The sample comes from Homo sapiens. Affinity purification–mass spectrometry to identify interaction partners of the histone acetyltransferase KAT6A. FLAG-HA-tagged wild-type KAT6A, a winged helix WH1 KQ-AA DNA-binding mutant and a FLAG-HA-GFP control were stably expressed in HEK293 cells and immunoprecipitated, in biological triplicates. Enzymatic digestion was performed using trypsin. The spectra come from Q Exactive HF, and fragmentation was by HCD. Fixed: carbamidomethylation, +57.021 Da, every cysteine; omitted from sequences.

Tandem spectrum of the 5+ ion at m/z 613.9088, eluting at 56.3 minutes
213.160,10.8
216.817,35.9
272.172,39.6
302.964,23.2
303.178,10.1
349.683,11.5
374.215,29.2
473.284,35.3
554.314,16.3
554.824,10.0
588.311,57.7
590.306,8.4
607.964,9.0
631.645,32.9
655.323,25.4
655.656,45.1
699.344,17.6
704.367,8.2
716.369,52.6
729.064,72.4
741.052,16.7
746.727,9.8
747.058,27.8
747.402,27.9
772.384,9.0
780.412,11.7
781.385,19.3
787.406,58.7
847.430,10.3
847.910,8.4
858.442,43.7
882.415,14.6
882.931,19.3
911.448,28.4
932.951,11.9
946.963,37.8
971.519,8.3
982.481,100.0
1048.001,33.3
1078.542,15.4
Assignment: VTGGMKVKADRDESSPYAAMLAAQDVAQR (confidence 90%)
Molecular formula: C128H213N39O44S2
Calculated mass: 3064.5070 Da
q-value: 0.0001
Protein match: Small ribosomal subunit protein uS11 (RPS14, P62263)
Location: 56-84
Order taken from the database: V1-S15, P16-Y17, Q28-R29
Peak assignments:
| m/z | ion |
|---|---|
| 303.18 | y_2 |
| 349.68 | y_6-H2O(2+) |
| 374.22 | y_3 |
| 473.28 | y_4 |
| 588.31 | y_5 |
| 607.96 | b_17(3+) |
| 631.65 | b_18(3+) |
| 655.32 | b_19(3+) |
| 655.66 | b_19(3+)+i |
| 699.34 | y_6-NH3 |
| 716.37 | y_6 |
| 772.38 | b_15-H2O(2+) |
| 781.39 | b_15(2+) |
| 787.41 | y_7 |
| 858.44 | y_8 |
| 911.45 | b_17(2+) |
| 946.96 | b_18(2+) |
| 971.52 | y_9 |
| 982.48 | b_19(2+) |
| 1048.00 | b_20(2+) |